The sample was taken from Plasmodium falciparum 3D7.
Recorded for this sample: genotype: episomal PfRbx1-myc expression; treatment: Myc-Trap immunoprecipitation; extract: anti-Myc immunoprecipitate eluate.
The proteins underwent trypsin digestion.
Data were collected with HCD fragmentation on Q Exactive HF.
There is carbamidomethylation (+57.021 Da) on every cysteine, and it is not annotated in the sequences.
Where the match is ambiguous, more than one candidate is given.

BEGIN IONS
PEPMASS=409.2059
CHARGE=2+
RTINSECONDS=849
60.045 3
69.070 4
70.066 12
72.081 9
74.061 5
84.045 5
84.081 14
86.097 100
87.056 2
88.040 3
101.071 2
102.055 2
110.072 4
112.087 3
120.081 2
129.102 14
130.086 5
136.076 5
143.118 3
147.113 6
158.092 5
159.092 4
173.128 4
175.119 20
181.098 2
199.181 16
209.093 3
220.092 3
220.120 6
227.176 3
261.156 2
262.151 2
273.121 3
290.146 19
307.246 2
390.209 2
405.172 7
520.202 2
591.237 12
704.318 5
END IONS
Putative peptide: ILADDDR (confident, 99%)
PTMs: none
Formula: C33H56N10O14
Theoretical neutral mass: 816.3977 Da
Precursor mass error: -0.6 ppm
Intensity explained: 60%
Bond coverage: 6 of 6
Protein: ATP-dependent RNA helicase, putative (PF3D7_0602100, C6KSM1)
Protein positions: 551-557
Marked peaks:
imm. L/I 86.097
imm. D 88.040
imm. R-NH3 112.087
y1-NH3 158.092
y1 175.119
a2 199.181
b2 227.176
y2-NH3 273.121
y2 290.146
y3 405.172
y4 520.202
y5 591.237
y6 704.318